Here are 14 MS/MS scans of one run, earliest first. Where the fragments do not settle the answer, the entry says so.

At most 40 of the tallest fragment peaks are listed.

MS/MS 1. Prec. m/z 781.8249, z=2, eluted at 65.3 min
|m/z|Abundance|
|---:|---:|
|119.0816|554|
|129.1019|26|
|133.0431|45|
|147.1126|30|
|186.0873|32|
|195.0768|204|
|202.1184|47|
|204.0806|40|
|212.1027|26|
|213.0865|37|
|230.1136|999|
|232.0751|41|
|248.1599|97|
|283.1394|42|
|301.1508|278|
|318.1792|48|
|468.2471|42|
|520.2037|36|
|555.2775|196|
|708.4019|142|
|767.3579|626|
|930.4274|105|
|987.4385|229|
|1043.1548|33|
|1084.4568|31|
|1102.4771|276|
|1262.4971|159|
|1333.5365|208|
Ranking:
#1 TQAC[Carbamidomethyl]N[Deamidated]GYPDSGYTK - 99%
Interpreted peaks: 230.11 b2, 767.36 y7, 301.15 b3, 1102.48 y10, 987.44 y9, 1333.54 y12, 555.28 y5, 1262.50 y11, 930.43 y8, 248.16 y2, 202.12 a2, 133.04 Imm-C(cam), 468.25 y4, 283.14 b3-18, 232.08 internal AC[Carbamidomethyl], 204.08 internal AC[Carbamidomethyl]-28, 213.09 b2-17, 520.20 internal PDSGY, 1084.46 y10-18, 147.11 y1, 129.10 y1-18, 212.10 b2-18

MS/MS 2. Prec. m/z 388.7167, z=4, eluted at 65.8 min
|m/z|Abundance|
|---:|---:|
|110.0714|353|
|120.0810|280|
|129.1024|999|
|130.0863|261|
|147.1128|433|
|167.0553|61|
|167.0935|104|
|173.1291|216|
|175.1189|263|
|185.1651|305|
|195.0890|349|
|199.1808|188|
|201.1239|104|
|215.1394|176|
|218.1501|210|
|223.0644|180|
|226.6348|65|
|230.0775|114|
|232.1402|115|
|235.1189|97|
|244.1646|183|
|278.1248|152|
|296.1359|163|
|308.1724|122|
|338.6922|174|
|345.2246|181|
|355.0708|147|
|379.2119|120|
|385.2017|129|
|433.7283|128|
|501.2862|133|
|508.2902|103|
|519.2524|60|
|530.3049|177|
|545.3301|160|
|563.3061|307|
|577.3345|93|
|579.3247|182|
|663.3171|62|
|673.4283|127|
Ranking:
#1 TGHLAAN[Deamidated]NVKVEVAK - 50%
#2 TGHLAANN[Deamidated]VKVEVAK - 40%
The doubt is over which residue is modified.
Interpreted peaks for the first candidate: 129.10 y1-18, 147.11 y1, 110.07 Imm-H, 130.09 y1-17, 218.15 y2, 296.14 b3, 545.33 y5, 278.12 b3-18, 501.29 y9(2+), 673.43 y6, 308.17 internal GHL, 379.21 internal GHLA, 201.12 y2-17

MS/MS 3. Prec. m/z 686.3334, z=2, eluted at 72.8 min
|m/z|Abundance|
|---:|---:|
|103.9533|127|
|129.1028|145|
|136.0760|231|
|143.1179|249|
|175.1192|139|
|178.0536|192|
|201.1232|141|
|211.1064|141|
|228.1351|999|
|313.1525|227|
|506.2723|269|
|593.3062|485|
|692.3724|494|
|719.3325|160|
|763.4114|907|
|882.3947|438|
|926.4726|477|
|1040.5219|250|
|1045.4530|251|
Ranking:
#1 AATSNYAVSPYAR with an M+1 precursor - 80%
#2 AATSN[Deamidated]YAVSPYAR - 10%
The 1 Da shift has two readings: isotope or deamidation.
Interpreted peaks for the first candidate: 763.41 y7, 692.37 y6, 593.31 y5, 926.47 y8, 506.27 y4, 1040.52 y9, 136.08 Imm-Y, 313.15 b4-18, 175.12 y1

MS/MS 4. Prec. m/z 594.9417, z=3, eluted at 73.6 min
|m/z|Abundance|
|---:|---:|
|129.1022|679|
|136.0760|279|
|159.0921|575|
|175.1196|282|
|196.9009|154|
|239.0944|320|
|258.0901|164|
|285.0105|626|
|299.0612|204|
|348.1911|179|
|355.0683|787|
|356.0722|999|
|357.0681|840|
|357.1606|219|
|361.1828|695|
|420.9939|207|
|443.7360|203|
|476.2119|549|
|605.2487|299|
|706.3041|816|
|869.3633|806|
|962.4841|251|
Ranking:
#1 DKKPC[Carbamidomethyl]VWYTEN[Deamidated]GER - 90%
Interpreted peaks: 706.30 y6, 869.36 y7, 361.18 y3, 159.09 Imm-W, 476.21 y4, 605.25 y5, 175.12 y1, 136.08 Imm-Y, 357.16 internal PC[Carbamidomethyl]V, 258.09 internal PC[Carbamidomethyl]

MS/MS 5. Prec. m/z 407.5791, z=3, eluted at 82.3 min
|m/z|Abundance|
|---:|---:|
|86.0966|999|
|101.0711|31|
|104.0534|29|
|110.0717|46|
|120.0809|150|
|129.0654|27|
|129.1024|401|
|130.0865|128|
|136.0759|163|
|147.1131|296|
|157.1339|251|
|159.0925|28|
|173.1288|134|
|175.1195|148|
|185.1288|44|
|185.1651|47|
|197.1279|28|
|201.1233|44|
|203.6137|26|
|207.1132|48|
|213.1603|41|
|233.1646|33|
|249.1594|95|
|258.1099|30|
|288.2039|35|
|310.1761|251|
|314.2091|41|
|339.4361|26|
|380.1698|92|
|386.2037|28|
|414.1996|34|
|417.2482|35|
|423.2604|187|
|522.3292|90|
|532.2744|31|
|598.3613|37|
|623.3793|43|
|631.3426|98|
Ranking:
#1 QQ[Deamidated]KLVLLSYK - 80%
#2 Q[Deamidated]QKLVLLSYK - 20%
The doubt is over which residue is modified.
Interpreted peaks for the first candidate: 86.10 Imm-L/I, 129.10 y1-18, 147.11 y1, 310.18 y2, 136.08 Imm-Y, 173.13 internal LS-28, 130.09 y1-17, 185.17 internal LV-28, 201.12 internal LS, 623.38 y5, 213.16 internal LV, 314.21 internal LLS, 598.36 b5, 101.07 a1, 258.11 b2, 386.20 b3

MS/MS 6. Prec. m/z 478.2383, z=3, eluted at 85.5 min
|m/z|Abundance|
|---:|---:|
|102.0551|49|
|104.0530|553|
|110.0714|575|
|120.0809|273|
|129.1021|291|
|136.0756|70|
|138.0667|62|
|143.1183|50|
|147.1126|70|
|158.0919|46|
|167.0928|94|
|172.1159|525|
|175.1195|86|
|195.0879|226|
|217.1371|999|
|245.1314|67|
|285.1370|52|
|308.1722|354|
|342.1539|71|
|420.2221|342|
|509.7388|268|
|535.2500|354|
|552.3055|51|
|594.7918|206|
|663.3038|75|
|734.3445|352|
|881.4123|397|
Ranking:
#1 MLLGHFAQN[Deamidated]GTSR - 99%
Interpreted peaks: 217.14 a2, 110.07 Imm-H, 104.05 Imm-M, 881.41 y8, 308.17 internal LGH, 535.25 y5, 734.34 y7, 420.22 y4, 120.08 Imm-F, 509.74 y9(2+), 195.09 internal GH, 594.79 y11(2+), 167.09 internal GH-28, 175.12 y1, 663.30 y6, 342.15 internal GHF, 245.13 b2, 285.14 internal HF, 552.31 b5, 158.09 y1-17

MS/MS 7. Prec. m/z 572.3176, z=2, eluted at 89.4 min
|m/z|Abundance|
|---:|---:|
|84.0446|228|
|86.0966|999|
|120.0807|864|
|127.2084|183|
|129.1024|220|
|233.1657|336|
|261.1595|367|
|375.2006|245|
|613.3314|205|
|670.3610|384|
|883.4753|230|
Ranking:
#1 FLNVGPNNIR - 90%
Interpreted peaks: 86.10 Imm-L/I, 120.08 Imm-F, 670.36 y6, 261.16 b2, 233.17 a2, 375.20 b3, 883.48 y8, 613.33 y5

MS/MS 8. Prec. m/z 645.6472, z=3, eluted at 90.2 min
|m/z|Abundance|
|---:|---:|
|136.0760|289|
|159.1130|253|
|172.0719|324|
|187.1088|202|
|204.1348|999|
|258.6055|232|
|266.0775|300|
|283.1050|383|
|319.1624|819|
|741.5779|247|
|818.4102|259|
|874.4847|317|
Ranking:
#1 NGQTVTC[Carbamidomethyl]HYVLTLEN[Deamidated]GK - 90%
Interpreted peaks: 204.13 y2, 319.16 y3, 283.11 b3-17, 172.07 b2, 874.48 y8, 136.08 Imm-Y, 818.41 y14(2+), 187.11 y2-17

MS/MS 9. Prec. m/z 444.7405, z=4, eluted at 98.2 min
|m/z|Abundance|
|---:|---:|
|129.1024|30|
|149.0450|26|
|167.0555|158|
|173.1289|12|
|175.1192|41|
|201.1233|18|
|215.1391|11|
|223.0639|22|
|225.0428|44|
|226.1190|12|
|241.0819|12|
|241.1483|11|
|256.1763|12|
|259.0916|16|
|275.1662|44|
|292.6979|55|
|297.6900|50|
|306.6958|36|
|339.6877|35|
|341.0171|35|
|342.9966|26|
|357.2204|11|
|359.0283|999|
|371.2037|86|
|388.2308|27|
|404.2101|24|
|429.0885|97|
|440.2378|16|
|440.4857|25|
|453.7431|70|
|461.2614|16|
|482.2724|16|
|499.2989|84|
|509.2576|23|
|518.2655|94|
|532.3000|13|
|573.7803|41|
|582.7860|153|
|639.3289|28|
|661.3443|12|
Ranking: none found

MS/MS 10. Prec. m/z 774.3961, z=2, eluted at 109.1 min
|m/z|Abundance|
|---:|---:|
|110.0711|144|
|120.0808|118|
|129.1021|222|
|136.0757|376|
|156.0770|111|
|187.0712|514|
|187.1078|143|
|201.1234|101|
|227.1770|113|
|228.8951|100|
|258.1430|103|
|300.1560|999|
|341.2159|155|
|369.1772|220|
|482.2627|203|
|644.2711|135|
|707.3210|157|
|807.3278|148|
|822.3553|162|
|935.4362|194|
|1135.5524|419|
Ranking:
#1 DALLSIIN[Deamidated]GNHATAH - 98%
Interpreted peaks: 300.16 b3, 187.07 b2, 1135.55 y11, 482.26 b5-18, 935.44 y9, 822.36 y8, 707.32 y7, 110.07 Imm-H, 227.18 internal LL, 156.08 y1, 201.12 internal LS

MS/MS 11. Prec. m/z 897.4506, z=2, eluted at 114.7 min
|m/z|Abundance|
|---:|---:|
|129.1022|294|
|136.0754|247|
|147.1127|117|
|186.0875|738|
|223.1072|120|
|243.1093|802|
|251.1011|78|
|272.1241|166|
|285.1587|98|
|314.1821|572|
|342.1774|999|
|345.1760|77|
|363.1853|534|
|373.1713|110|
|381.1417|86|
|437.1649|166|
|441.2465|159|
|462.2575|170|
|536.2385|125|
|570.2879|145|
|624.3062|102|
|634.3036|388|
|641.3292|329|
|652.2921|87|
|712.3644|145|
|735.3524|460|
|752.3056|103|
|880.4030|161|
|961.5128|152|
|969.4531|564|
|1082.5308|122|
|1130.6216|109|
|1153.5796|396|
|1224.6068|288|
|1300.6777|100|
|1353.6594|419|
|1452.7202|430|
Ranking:
#1 [Carbamidomethyl]-AGGVVEAAIAYTGDVTDK - 70%
#2 another sequence or form - 30%
Interpreted peaks: 342.18 b4, 243.11 b3, 186.09 b2, 314.18 a4, 969.45 y9, 363.19 y3, 735.35 y7, 1452.72 y14, 1353.66 y13, 1153.58 y11, 634.30 y6, 641.33 b7, 129.10 y1-18, 1224.61 y12, 136.08 Imm-Y, 462.26 y4, 437.16 internal YTGD, 272.12 internal EAA, 880.40 y8-18, 441.25 b5, 570.29 b6, 712.36 b8, 1082.53 y10, 147.11 y1, 373.17 internal TGDV, 345.18 y3-18

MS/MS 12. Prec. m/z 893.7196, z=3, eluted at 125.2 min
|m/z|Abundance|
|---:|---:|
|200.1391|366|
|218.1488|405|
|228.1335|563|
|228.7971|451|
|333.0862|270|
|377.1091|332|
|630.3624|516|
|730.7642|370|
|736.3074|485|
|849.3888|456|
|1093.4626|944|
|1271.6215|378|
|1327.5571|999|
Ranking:
#1 NLSNQTGIC[Carbamidomethyl]DTM[Oxidation]SFDEIC[Carbamidomethyl]GDWAK with an M+1 precursor - 85%
#2 another sequence or form - 15%
Interpreted peaks: 1327.56 y11, 1093.46 y9, 228.13 b2, 736.31 y6, 849.39 y7, 218.15 y2, 200.14 a2, 377.11 internal C[Carbamidomethyl]DT, 333.09 internal C[Carbamidomethyl]GD

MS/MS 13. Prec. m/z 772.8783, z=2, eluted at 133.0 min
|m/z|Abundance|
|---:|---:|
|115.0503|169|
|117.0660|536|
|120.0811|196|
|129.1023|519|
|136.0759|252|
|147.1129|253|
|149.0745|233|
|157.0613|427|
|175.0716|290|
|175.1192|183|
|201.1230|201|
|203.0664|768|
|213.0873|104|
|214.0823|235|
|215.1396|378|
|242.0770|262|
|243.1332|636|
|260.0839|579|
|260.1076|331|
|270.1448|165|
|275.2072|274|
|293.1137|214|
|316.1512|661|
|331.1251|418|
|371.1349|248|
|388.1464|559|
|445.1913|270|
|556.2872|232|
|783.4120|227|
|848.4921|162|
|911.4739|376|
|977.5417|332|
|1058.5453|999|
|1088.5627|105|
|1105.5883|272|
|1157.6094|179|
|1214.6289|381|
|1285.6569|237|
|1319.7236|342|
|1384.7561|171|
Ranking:
#1 [Carbamidomethyl]-SDAGVFQNLSFFR - 65%
#2 SD[Carbamidomethyl]AGVFQNLSFFR - 5%
#3 another sequence or form - 30%
The doubt is over which residue is modified.
Interpreted peaks for the first candidate: 1058.55 y8, 260.08 b2, 388.15 b4, 117.07 a1, 331.13 b3, 1214.63 y10, 911.47 y7, 242.08 b2-18, 1285.66 y11, 556.29 y4, 783.41 y6, 201.12 internal LS, 120.08 Imm-F, 175.12 y1, 1157.61 y9

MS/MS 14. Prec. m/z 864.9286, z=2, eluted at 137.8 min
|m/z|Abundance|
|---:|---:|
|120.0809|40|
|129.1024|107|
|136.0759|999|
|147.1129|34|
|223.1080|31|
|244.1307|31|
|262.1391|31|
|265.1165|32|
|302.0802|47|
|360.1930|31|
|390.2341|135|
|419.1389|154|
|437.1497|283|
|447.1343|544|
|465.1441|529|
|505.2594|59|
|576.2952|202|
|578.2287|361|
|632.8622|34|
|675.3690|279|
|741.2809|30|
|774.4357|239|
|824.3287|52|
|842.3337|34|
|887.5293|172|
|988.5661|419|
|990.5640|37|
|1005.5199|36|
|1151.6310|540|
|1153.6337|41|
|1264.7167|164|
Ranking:
#1 C[Pyro-carbamidomethyl]ASYLYTLVVADKDK - 70%
#2 another sequence or form - 30%
Interpreted peaks: 136.08 Imm-Y, 447.13 b4-18, 1151.63 y10, 465.14 b4, 988.57 y9, 578.23 b5, 437.15 a4, 675.37 y6, 774.44 y7, 576.30 y5, 887.53 y8, 1264.72 y11, 390.23 y3, 129.10 y1-18, 505.26 y4, 824.33 b7-18, 302.08 b3, 842.33 b7, 147.11 y1, 632.86 y11(2+), 265.12 internal YT, 244.13 y2-18, 262.14 y2

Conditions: Source organism: Caenorhabditis elegans. Recorded for this sample: material: whole animals, neuronal proteins labelled by TurboID; genotype: pan-neuronal pkc-1(A160E) gain of function; pan-neuronal TurboID; time: young adult; extract: streptavidin-enriched proteins, total peptides. The protease used was trypsin. Spectra were acquired by HCD fragmentation; the instrument was Q Exactive HF.